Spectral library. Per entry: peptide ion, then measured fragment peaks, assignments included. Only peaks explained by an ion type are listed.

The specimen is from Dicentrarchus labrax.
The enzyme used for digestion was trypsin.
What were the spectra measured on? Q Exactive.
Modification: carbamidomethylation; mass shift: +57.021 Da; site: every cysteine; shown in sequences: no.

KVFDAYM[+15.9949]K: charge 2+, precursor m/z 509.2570
72.082	23	imm(V)
84.082	86	imm(K-NH3)
101.108	8	a1
120.081	18	imm(F)
129.103	100	y1-H2O
130.087	6	y1-NH3
136.076	7	imm(Y)
147.113	11	y1
210.160	4	b2-H2O
211.144	3	b2-NH3
228.171	3	b2
230.150	4	y2-CH4SO
276.138	3	y2-H2O
294.148	8	y2
393.214	3	y3-CH4SO
457.212	3	y3
464.251	6	y4-CH4SO
477.260	4	parent-CH4SO^2+
528.249	6	y4
726.347	12	y6-CH4SO
790.344	4	y6
825.414	6	y7-CH4SO
Match probability: 99%

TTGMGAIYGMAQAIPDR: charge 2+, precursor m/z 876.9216
136.076	37	imm(Y)
175.108	10	a2
175.119	56	y1
185.092	18	b2-H2O
203.102	14	b2
242.113	29	b3-H2O
260.124	25	b3
370.171	9	y3-NH3
387.198	96	y3
430.176	12	b5-H2O
500.283	18	y4
501.212	19	b6-H2O
519.224	10	b6
571.320	10	y5
770.414	25	y7
901.455	14	y8
958.477	73	y9
1121.541	100	y10
1234.622	46	y11
1305.656	17	y12
1362.682	30	y13
Match probability: 99%

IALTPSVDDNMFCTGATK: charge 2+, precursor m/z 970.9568
147.112	11	y1
157.097	9	PS-CO internal
157.134	39	a2
167.081	10	PS-H2O internal
185.092	19	PS internal
185.128	100	b2
187.144	16	LT-CO internal
197.129	16	LT-H2O internal
215.139	63	LT internal
268.165	12	ALT-H2O internal
286.176	41	ALT internal
298.212	55	b3
376.218	12	y4
381.247	8	b4-H2O
399.187	12	PSVD internal
399.260	25	b4
477.267	14	y5
514.214	9	PSVDD internal
628.259	9	PSVDDN internal
637.295	24	y6
771.828	38	y14^2+
784.363	28	y7
822.357	16	y15^2+
1029.448	31	y9
1144.478	24	y10
1259.502	36	y11
1358.567	19	y12
1445.602	16	y13
1446.611	17	y13 13C
1524.653	13	y14-H2O
1542.658	78	y14
1543.660	81	y14 13C
Match probability: 99%

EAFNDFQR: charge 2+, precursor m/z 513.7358
84.045	16	imm(E-H2O)
87.056	7	imm(N)
88.040	4	imm(D)
101.071	6	imm(Q)
102.055	15	a1
120.081	100	imm(F)
158.092	4	y1-NH3
173.092	19	a2
175.119	22	y1
183.076	12	b2-H2O
201.087	8	b2
286.151	5	y2-NH3
303.177	7	y2
450.246	22	y3
565.272	14	y4
662.289	7	y5-NH3
679.315	20	y5
Match probability: 99%

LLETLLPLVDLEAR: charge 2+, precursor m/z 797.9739
175.119	2	y1
183.149	1	LP-CO internal
187.144	1	TL-CO internal
199.180	16	a2
211.144	2	LP internal
213.087	5	ET-H2O internal
215.139	5	TL internal
227.175	15	b2
231.097	2	ET internal
243.134	4	LE internal
246.156	7	y2
310.212	5	PLV internal
326.171	12	LET-H2O internal
328.223	5	a3
344.181	8	LET internal
356.218	4	b3
423.296	4	LPLV internal
425.239	2	PLVD internal
429.271	2	a4
439.255	13	b4-H2O
456.760	2	y8^2+
457.265	11	b4
488.282	12	y4
538.324	1	PLVDL internal
542.354	6	a5
552.339	9	b5-H2O
570.349	7	b5
603.309	3	y5
665.423	2	b6-H2O
683.432	1	b6
702.377	3	y6
815.460	2	y7
895.490	3	y8-NH3
912.514	100	y8
1025.598	29	y9
1138.682	7	y10
1239.731	7	y11
1350.761	1	y12-H2O
1368.774	5	y12
Match probability: 99%